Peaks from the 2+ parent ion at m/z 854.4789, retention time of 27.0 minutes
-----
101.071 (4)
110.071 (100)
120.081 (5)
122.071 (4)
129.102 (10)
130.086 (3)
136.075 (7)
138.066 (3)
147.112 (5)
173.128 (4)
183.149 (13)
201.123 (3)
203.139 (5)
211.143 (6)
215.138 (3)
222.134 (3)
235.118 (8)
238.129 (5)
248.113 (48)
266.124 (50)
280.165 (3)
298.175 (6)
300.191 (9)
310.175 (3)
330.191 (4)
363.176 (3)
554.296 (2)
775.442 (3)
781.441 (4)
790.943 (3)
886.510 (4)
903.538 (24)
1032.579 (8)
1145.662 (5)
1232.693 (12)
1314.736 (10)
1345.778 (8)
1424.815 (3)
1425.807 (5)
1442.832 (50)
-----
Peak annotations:
mz,ion
101.071,a2
110.071,immonium H
120.081,immonium F
129.102,y1-H2O
130.086,y1-NH3
147.112,y1
173.128,int LS-CO
183.149,int PL-CO
201.123,int LS
211.143,int PL
235.118,int HP
238.129,a3
248.113,b3-H2O
266.124,b3
280.165,int PLS-H2O
298.175,int PLS
363.176,b4
886.510,y8-NH3
903.538,y8
1032.579,y9
1145.662,y10
1232.693,y11
1345.778,y12
1424.815,y13-H2O
1425.807,y13-NH3
1442.832,y13
Best candidate: GAHPLSIEPIGVRFSK
Match probability: 90%
Precursor error: -2.1 ppm; Backbone bonds with an ion: 7 of 15; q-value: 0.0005; Measured neutral mass: 1706.943 Da; Residues the ladder does not order: G1-H3, P9-S15

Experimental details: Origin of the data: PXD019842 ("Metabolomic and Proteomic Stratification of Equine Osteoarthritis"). In terms of species, the sample is from Equus caballus. Conditions of this sample: material: synovial fluid; extract: ProteoMiner depleted. The proteins were cleaved with trypsin. The instrument in this experiment was Q Exactive.